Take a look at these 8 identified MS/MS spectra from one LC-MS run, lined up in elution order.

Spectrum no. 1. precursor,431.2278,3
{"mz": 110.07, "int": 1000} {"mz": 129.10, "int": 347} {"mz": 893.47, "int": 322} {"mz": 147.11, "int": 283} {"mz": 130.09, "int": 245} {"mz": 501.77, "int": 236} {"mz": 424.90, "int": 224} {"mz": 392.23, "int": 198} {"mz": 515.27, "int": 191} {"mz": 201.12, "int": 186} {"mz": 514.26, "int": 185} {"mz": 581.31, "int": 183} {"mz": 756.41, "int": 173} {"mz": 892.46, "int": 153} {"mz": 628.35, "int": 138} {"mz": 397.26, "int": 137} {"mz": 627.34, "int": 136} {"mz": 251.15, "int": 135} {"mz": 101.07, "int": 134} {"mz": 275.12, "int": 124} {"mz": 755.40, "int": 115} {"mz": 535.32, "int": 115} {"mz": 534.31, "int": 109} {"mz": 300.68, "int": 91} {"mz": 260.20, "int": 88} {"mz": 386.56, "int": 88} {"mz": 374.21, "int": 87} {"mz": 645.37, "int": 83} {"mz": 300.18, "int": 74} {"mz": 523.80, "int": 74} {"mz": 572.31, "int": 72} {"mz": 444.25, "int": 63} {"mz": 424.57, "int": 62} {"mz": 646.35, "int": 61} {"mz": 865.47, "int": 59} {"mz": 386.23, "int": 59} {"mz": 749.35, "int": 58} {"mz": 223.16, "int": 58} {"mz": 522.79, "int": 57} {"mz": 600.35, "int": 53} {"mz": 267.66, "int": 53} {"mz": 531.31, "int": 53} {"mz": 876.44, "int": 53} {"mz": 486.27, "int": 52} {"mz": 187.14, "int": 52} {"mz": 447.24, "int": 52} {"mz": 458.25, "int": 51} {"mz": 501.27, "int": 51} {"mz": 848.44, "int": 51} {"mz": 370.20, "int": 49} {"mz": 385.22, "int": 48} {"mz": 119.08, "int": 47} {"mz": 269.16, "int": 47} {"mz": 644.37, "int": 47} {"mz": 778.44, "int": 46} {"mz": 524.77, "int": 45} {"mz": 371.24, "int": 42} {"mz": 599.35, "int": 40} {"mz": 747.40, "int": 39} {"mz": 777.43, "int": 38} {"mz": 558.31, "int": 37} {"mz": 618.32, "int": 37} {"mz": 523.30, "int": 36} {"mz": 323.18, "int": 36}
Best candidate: TQTLVMEDRAK
Conf.: 90%
Chemical formula: C53H94N16O19S; Calculated monoisotopic mass: 1290.6602 Da; Backbone bonds with an ion: 4 of 10; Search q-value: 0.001
Peak assignments: {"147.11": "y1", "618.32": "y5", "749.35": "y6", "848.44": "y7", "444.25": "b4", "129.10": "y1-18", "130.09": "y1-17", "201.12": "y2-17", "101.07": "immonium Q"}
Probable second peptide in the scan: DLREIQHHLK, charge 3, m/z 430.24; its peaks: y2 260.20, b3 385.22, y3 397.26, b4 514.26, y4 534.31, b5 627.34, b6 755.40, b7 892.46

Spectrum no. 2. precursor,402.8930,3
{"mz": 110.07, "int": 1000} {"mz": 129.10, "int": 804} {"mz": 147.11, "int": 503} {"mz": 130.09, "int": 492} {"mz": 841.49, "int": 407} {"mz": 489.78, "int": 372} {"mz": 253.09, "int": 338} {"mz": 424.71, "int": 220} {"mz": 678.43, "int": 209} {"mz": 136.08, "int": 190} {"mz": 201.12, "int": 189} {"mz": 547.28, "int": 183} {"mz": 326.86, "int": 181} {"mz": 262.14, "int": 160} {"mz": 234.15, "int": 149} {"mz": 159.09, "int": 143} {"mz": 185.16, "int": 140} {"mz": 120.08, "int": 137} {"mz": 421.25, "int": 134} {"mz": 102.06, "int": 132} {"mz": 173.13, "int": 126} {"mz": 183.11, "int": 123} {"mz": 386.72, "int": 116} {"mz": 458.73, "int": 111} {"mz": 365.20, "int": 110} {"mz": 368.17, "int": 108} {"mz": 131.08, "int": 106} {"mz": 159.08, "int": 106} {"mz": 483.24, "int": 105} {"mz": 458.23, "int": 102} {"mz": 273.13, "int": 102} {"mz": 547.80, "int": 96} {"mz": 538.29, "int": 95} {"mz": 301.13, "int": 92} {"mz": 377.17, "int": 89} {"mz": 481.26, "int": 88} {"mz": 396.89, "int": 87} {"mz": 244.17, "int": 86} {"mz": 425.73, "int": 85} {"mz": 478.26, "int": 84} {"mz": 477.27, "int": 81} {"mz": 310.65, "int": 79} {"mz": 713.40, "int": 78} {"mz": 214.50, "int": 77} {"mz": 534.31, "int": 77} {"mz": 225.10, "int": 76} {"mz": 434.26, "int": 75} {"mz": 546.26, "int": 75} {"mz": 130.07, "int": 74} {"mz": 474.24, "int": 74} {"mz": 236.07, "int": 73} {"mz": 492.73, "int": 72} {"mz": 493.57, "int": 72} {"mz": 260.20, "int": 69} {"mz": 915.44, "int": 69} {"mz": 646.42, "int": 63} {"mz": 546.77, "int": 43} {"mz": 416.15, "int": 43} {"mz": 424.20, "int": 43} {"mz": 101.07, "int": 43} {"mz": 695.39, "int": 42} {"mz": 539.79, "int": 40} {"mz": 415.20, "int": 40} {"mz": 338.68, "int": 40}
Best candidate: LDHYYRIVK
Conf.: 99%
Chemical formula: C57H87N15O14; Calculated monoisotopic mass: 1205.6557 Da; Backbone bonds with an ion: 6 of 8; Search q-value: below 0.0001
Peak assignments: {"147.11": "y1", "678.43": "y5", "841.49": "y6", "421.25": "y6^2+", "489.78": "y7^2+", "326.86": "y7^3+", "547.28": "y8^2+", "365.20": "y8^3+", "424.71": "b6^2+", "129.10": "y1-18", "130.09": "y1-17", "481.26": "y7-17^2+", "538.29": "y8-18^2+", "201.12": "a2", "396.89": "precursor-18^3+", "225.10": "int(DH-28)", "253.09": "int(DH)", "273.13": "int(HY-28)", "301.13": "int(HY)", "416.15": "int(DHY)", "110.07": "immonium H", "136.08": "immonium Y"}

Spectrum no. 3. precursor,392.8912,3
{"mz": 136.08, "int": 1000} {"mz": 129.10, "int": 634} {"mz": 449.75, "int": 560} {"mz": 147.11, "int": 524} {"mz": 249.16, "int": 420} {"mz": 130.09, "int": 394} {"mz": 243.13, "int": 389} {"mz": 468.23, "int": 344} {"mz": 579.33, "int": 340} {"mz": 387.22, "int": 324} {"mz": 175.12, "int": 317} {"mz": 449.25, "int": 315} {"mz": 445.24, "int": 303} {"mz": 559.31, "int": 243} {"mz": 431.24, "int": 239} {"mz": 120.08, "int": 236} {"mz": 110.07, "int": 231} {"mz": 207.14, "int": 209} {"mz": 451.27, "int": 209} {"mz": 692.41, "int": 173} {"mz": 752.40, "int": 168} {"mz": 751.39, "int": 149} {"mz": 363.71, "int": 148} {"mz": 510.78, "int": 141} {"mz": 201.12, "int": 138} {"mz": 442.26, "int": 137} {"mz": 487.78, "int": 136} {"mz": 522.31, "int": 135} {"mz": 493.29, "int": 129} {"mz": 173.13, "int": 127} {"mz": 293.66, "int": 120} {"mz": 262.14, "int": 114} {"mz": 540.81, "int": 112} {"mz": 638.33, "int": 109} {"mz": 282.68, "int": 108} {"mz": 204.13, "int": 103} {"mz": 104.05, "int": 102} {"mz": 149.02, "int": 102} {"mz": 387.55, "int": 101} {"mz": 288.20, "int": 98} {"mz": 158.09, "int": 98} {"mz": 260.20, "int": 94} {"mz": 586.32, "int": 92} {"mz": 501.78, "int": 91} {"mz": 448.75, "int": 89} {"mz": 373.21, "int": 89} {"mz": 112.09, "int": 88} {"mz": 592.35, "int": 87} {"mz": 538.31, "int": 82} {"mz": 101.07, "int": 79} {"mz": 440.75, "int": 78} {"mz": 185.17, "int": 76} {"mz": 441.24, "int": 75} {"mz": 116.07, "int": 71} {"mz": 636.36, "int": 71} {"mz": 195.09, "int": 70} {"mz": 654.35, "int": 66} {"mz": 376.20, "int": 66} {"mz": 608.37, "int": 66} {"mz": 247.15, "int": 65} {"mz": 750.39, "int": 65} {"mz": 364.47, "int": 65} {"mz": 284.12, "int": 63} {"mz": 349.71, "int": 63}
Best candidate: RGRDLGAYLR
Conf.: 99%
Chemical formula: C50H85N19O14; Calculated monoisotopic mass: 1175.6523 Da; Backbone bonds with an ion: 7 of 9; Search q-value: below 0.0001
Peak assignments: {"175.12": "y1", "288.20": "y2", "451.27": "y3", "522.31": "y4", "579.33": "y5", "692.41": "y6", "510.78": "y9^2+", "243.13": "b4^2+", "363.71": "b7^2+", "445.24": "b8^2+", "501.78": "b9^2+", "158.09": "y1-17", "468.23": "b4-17", "638.33": "b6-17", "387.22": "precursor-17^3+", "112.09": "immonium R-17", "136.08": "immonium Y"}

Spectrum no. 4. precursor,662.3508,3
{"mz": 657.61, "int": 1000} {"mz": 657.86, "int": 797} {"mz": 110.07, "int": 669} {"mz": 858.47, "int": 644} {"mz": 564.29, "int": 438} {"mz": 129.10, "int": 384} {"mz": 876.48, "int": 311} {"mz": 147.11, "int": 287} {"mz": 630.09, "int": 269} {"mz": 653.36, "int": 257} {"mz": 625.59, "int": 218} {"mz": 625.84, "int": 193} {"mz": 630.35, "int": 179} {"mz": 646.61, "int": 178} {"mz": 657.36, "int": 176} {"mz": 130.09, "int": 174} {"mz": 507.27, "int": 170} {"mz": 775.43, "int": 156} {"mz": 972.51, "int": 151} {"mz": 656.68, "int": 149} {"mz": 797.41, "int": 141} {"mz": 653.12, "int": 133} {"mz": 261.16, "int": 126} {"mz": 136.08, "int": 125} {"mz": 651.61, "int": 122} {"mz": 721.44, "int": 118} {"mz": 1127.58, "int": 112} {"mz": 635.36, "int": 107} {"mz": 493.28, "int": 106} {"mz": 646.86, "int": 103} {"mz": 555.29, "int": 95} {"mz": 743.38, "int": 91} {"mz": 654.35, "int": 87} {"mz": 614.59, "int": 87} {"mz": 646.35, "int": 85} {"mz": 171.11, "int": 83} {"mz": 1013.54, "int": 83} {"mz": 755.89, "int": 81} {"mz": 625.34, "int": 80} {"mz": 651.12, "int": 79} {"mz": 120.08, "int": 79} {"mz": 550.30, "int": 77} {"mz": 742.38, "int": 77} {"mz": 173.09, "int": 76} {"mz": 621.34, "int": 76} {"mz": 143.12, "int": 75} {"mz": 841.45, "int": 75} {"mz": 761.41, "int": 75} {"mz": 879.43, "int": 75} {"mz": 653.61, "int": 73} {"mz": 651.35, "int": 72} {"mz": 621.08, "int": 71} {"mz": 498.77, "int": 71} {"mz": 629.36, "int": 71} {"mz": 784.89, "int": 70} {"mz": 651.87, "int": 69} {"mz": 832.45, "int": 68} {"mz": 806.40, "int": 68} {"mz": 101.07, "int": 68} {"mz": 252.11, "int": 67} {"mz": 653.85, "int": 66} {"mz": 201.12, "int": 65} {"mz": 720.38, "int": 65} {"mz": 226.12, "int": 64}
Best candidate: NMRFLITHNPTNATLNK
Conf.: 99%
Chemical formula: C86H141N27O25S; Calculated monoisotopic mass: 1984.0313 Da; Backbone bonds with an ion: 9 of 16; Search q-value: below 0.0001
Peak assignments: {"147.11": "y1", "261.16": "y2", "761.41": "y7", "858.47": "y8", "972.51": "y9", "555.29": "y10^2+", "775.43": "b6", "876.48": "b7", "1013.54": "b8", "507.27": "b8^2+", "1127.58": "b9", "564.29": "b9^2+", "755.89": "b13^2+", "806.40": "b14^2+", "129.10": "y1-18", "130.09": "y1-17", "841.45": "y8-17", "653.85": "y12-17^2+", "797.41": "b14-18^2+", "656.68": "precursor-17^3+", "173.09": "int(AT)", "252.11": "int(HN)", "110.07": "immonium H", "120.08": "immonium F", "654.35": "y12-17^2+ M+1"}

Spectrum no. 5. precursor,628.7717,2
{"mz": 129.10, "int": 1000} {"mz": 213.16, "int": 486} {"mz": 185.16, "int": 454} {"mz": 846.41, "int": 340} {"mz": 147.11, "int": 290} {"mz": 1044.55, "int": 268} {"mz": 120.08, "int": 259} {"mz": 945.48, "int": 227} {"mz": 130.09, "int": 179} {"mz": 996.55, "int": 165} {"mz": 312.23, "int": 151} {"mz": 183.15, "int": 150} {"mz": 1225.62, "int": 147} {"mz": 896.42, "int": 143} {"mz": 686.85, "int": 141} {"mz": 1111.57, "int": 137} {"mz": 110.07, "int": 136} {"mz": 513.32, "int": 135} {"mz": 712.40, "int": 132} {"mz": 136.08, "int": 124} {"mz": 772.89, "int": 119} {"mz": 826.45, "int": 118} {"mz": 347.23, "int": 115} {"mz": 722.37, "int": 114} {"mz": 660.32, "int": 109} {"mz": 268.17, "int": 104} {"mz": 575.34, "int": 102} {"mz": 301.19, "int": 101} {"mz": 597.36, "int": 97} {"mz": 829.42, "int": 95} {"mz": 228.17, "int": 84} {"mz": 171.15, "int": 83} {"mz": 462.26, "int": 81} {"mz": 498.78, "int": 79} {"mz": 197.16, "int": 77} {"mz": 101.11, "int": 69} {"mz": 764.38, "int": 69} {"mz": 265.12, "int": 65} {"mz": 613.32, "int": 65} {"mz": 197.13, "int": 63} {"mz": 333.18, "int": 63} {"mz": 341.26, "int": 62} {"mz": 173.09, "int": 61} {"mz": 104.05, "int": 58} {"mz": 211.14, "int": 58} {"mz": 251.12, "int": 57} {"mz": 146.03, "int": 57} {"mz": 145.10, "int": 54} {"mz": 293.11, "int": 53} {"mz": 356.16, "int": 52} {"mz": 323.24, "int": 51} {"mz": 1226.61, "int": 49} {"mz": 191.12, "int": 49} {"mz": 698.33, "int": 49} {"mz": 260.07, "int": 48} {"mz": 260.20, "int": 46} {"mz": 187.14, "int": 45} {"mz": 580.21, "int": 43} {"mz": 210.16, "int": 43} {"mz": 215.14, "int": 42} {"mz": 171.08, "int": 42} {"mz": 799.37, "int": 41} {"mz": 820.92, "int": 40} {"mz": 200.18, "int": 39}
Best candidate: (+42.01)-CNTPTYCDLGK
Conf.: 90%
Chemical formula: C52H81N13O19S2; Calculated monoisotopic mass: 1255.5213 Da; Backbone bonds with an ion: 6 of 10; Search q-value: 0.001
Peak assignments: {"147.11": "y1", "698.33": "y6", "799.37": "y7", "896.42": "y8", "146.03": "b1", "260.07": "b2", "129.10": "y1-18", "130.09": "y1-17", "101.11": "immonium K", "136.08": "immonium Y"}
Probable second peptide in the scan: KVITAFNDGLNHLDSLK, charge 3, m/z 629.01; its peaks: b2 228.17, y2 260.20, b3 341.26, y3 347.23, y4 462.26, y5 575.34, y6 712.40, y7 826.45, y9 996.55, y10 1111.57, y11 1225.62

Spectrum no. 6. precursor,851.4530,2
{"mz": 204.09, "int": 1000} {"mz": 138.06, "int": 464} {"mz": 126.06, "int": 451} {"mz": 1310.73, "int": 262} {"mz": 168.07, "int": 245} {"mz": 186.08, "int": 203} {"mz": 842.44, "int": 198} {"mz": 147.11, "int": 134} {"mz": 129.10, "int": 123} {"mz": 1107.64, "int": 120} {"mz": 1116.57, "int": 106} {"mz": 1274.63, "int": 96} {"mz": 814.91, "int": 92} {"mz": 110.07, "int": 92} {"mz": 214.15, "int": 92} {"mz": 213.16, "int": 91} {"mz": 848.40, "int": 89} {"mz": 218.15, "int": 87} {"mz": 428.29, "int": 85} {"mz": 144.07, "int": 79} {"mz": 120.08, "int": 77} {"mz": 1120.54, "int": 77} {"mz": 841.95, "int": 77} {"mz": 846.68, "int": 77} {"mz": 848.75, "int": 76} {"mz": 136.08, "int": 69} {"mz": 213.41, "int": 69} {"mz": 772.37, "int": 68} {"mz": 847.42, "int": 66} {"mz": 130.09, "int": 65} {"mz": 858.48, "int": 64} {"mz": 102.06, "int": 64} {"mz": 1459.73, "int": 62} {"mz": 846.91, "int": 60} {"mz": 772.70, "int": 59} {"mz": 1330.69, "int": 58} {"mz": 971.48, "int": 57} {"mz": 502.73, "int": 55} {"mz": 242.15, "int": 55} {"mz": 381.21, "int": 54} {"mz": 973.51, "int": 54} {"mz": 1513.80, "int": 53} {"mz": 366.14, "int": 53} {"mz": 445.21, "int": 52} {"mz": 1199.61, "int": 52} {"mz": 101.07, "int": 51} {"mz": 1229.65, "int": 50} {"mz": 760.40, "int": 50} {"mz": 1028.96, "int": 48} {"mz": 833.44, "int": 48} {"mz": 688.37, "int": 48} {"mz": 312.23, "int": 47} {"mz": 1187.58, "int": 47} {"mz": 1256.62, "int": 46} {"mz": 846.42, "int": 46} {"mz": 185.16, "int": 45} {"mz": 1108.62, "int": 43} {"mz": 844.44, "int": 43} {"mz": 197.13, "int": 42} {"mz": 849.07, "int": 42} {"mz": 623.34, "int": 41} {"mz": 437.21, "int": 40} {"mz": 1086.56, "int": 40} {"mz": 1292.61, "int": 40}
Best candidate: LVRGDAPECFVSPLAK
Conf.: 90%
Not ruled out: QLETIDQLHLEYAK selected as M+1 (5%)
The fragments do not clearly separate these candidates.
Chemical formula: C76H124N20O22S; Calculated monoisotopic mass: 1700.8920 Da; Backbone bonds with an ion: 5 of 15; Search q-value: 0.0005
Peak assignments, assuming the first: {"147.11": "y1", "218.15": "y2", "428.29": "y4", "213.16": "b2", "1187.58": "b11", "1274.63": "b12", "129.10": "y1-18", "130.09": "y1-17", "1256.62": "b12-18", "185.16": "a2", "102.06": "immonium E", "120.08": "immonium F"}

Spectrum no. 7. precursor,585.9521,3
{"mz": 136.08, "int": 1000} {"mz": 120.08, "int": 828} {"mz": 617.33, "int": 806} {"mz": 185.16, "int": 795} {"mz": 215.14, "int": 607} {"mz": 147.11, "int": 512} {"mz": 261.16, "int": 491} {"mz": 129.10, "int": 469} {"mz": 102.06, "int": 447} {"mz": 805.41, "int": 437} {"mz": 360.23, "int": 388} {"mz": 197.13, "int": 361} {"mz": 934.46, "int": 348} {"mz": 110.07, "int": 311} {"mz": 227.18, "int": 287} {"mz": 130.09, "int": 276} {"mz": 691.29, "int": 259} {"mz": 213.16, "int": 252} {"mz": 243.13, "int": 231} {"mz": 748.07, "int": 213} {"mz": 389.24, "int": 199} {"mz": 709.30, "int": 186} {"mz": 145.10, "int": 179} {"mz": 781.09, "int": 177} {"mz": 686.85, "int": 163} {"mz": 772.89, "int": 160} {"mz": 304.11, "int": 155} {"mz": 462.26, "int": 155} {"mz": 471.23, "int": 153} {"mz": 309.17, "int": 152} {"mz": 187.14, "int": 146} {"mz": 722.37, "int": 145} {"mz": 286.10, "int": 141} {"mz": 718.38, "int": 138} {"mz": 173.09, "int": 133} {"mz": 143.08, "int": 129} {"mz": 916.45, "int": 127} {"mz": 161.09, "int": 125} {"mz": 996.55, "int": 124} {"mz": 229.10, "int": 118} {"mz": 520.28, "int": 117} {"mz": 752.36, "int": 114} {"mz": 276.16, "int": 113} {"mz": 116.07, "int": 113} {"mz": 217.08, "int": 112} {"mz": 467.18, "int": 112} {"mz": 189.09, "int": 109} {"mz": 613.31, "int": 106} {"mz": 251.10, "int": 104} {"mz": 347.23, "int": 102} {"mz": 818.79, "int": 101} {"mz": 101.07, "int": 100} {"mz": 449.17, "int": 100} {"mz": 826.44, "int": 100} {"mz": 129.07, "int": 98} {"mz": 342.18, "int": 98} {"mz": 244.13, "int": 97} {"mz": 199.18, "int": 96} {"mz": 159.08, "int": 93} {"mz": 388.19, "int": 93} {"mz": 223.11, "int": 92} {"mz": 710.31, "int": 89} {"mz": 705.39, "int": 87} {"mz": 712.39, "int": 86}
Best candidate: EIYSDTLESTPMLEK
Conf.: 99%
Chemical formula: C76H122N16O29S; Calculated monoisotopic mass: 1754.8284 Da; Backbone bonds with an ion: 10 of 14; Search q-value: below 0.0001
Peak assignments: {"147.11": "y1", "276.16": "y2", "389.24": "y3", "520.28": "y4", "617.33": "y5", "309.17": "y5^2+", "718.38": "y6", "805.41": "y7", "934.46": "y8", "243.13": "b2", "709.30": "b6", "129.10": "y1-18", "130.09": "y1-17", "916.45": "y8-18", "388.19": "b3-18", "691.29": "b6-18", "102.06": "a1", "215.14": "a2", "161.09": "int(ST-28)", "189.09": "int(ST)", "217.08": "int(DT)", "223.11": "int(YS-28)", "251.10": "int(YS)", "286.10": "int(SDT-18)", "304.11": "int(SDT)", "467.18": "int(YSDT)", "471.23": "int(PMLE)", "136.08": "immonium Y"}

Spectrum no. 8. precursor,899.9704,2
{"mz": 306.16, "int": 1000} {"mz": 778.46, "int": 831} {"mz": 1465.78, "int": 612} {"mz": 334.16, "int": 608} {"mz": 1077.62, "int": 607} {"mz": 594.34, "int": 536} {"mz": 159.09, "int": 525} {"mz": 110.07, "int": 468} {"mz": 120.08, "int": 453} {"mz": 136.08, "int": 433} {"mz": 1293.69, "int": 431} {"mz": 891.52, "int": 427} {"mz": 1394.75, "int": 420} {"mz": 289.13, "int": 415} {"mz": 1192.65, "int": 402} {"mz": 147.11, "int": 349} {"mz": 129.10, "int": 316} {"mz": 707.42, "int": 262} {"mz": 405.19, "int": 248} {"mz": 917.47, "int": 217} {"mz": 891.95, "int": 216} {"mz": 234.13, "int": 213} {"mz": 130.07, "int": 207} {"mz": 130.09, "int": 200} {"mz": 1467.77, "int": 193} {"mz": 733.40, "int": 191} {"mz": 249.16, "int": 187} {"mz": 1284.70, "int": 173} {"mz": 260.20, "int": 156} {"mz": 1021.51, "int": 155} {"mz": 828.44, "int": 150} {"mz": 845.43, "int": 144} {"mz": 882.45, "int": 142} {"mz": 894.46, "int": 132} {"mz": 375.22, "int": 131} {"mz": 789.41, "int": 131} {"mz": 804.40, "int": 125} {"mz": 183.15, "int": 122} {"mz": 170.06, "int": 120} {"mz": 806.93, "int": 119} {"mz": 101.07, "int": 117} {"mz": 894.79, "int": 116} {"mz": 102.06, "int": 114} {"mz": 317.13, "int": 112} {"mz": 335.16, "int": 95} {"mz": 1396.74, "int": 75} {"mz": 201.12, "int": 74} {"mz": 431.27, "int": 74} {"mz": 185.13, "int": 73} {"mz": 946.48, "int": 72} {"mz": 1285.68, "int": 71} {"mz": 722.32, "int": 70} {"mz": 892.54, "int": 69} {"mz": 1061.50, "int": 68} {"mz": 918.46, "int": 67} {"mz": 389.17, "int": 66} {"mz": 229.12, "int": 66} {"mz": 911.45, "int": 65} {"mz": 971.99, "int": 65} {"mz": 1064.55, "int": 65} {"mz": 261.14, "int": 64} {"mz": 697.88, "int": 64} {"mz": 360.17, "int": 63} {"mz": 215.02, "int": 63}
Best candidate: WFATTDWIAIYQRK
Conf.: 99%
Chemical formula: C87H123N21O21; Calculated monoisotopic mass: 1797.9202 Da; Backbone bonds with an ion: 11 of 13; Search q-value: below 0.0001
Peak assignments: {"147.11": "y1", "431.27": "y3", "594.34": "y4", "707.42": "y5", "778.46": "y6", "1077.62": "y8", "1192.65": "y9", "1293.69": "y10", "1394.75": "y11", "697.88": "y11^2+", "1465.78": "y12", "733.40": "y12^2+", "806.93": "y13^2+", "334.16": "b2", "405.19": "b3", "722.32": "b6", "129.10": "y1-18", "130.09": "y1-17", "306.16": "a2", "185.13": "int(IA)", "389.17": "int(ATTD)", "101.07": "immonium Q", "120.08": "immonium F", "136.08": "immonium Y", "159.09": "immonium W"}

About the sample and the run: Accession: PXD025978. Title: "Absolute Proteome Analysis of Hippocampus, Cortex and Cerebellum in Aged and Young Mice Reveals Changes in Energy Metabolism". Sample origin: Mus musculus. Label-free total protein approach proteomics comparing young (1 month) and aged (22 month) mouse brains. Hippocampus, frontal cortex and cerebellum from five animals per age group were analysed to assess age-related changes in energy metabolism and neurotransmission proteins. The sample: strain: C57BL/10J; extract: SDS lysate, MED FASP LysC and trypsin digest. The proteins had been digested by trypsin. For these measurements the instrument was Q Exactive HF and fragmentation was done by HCD.